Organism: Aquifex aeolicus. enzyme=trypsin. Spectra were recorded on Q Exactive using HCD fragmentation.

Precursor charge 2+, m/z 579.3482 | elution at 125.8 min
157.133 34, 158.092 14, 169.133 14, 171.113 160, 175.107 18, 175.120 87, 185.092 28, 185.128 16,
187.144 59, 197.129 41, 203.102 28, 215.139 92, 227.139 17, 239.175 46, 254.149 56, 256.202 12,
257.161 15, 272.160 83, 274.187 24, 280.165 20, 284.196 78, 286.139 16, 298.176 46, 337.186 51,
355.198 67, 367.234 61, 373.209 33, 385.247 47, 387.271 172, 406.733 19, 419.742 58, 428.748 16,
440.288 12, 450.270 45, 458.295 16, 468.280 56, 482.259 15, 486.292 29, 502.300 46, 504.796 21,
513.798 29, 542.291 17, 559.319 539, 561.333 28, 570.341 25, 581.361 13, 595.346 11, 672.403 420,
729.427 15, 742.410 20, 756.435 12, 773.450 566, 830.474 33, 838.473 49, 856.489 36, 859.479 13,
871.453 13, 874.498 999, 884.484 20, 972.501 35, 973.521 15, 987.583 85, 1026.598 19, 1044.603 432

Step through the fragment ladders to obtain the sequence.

Taking the precursor at m/z 579.3482 with its charge of 2+, we get a neutral mass of 1156.682 Da.

The y series is read from the C-terminus and starts from water plus a proton (19.018):
y1 175.120: +156.102 = R
y2 274.187: +99.067 = V
y3 387.271: +113.084 = L/I
y4 502.300: +115.029 = D
y5 559.319: +57.019 = G
y6 672.403: +113.084 = L/I
y7 773.450: +101.047 = T
y8 874.498: +101.048 = T
y9 987.583: +113.085 = L/I
y10 1044.603: +57.020 = G
Whole peptide (MH+) minus the last y ion: 113.09 = L/I

Take a proton (1.007) as the start and read the b series from the N-terminus:
b2 171.113: +170.106 = possibly A + V, or G + L/I
b3 284.196: +113.083 = L/I
b4 385.247: +101.051 = T
b5 486.292: +101.045 = T

Peptide: IGITTIGDLVR | calculated mass: 1156.682 Da. Note that the steps do not separate L from I.

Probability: 99%
Annotated peaks: y1 +R 175.12 | y2 +V 274.19 | y3 +L 387.27 | y4 +D 502.30 | y5 +G 559.32 | y5++ 280.17 | y6 +I 672.40 | y7 +T 773.45 | y8 +T 874.50 | y9 +I 987.58 | y10 +G 1044.60 | b2 +IG 171.11 | b3 +I 284.20 | b4 +T 385.25 | b5 +T 486.29 | y1-NH3 158.09 | y2-NH3 257.16 | y5-NH3 542.29 | y8-H2O 856.49 | y8-H2O++ 428.75 | y10-H2O 1026.60 | y10-H2O++ 513.80 | b4-H2O 367.23 | b5-H2O 468.28 | b6-H2O 581.36 | a3 256.20 | a5 458.30 | precursor-H2O++ 570.34 | int TT-CO 175.11 | int TT-H2O 185.09 | int IT-CO 187.14 | int IT-H2O 197.13 | int TT 203.10 | int IT 215.14 | int GIT-H2O 254.15 | int GIT 272.16 | int IGD 286.14 | int GITT 373.21
Likely co-fragmented peptide: ALTEFLFSTK, charge 2, m/z 578.82; its peaks: b2 185.13 | y4 482.26 | y5 595.35 | y6 742.41 | y7 871.45 | y8 972.50